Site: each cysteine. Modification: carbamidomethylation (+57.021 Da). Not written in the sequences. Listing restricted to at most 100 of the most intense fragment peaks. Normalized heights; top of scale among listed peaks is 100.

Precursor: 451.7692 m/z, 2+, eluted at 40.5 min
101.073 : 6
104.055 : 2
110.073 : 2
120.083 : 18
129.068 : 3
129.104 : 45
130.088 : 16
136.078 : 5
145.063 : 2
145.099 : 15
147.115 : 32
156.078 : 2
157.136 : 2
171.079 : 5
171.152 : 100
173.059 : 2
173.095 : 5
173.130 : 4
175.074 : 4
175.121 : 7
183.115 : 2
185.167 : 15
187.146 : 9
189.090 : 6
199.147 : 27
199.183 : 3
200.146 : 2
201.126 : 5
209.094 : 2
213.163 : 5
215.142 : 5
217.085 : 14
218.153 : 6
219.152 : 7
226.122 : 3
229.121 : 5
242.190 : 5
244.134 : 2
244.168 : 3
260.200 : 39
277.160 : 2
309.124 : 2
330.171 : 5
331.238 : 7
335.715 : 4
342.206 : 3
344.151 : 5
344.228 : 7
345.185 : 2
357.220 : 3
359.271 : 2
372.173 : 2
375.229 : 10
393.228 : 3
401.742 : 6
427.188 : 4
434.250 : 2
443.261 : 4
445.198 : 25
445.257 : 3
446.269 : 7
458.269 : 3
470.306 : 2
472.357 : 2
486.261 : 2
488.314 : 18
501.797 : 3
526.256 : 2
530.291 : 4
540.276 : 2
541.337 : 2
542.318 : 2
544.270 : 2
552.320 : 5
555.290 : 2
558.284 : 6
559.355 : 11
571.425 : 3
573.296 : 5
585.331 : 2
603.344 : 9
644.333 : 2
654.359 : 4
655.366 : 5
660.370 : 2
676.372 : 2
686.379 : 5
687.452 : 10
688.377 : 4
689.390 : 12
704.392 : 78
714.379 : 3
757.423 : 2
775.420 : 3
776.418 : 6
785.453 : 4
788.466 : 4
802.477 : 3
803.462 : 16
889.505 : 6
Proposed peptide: VVTDLDLK - secure
Elemental formula: C40H71N9O14
Share of listed intensity explained: 60%
Bond coverage: 7 of 7
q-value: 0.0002
Observed mass: 901.524 Da
Annotated peaks:
* 129.104 = y1-H2O
* 130.088 = y1-NH3
* 147.115 = y1
* 171.152 = a2
* 173.130 = internal-VT-CO
* 183.115 = internal-VT-H2O
* 189.090 = internal-TD-CO
* 199.147 = b2
* 201.126 = internal-VT
* 217.085 = internal-TD
* 229.121 = internal-DL
* 242.190 = y2-H2O
* 260.200 = y2
* 330.171 = internal-TDL
* 342.206 = internal-LDL
* 344.151 = internal-DLD
* 357.220 = y3-H2O
* 375.229 = y3
* 393.228 = y7-H2O++
* 445.198 = internal-TDLD
* 470.306 = y4-H2O
* 488.314 = y4
* 585.331 = y5-H2O
* 603.344 = y5
* 686.379 = y6-H2O
* 704.392 = y6
* 785.453 = y7-H2O
* 803.462 = y7

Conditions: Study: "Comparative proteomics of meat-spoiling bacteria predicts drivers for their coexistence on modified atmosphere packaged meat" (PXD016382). Cleavage enzyme: trypsin. Data were collected with HCD fragmentation on Q Exactive HF-X.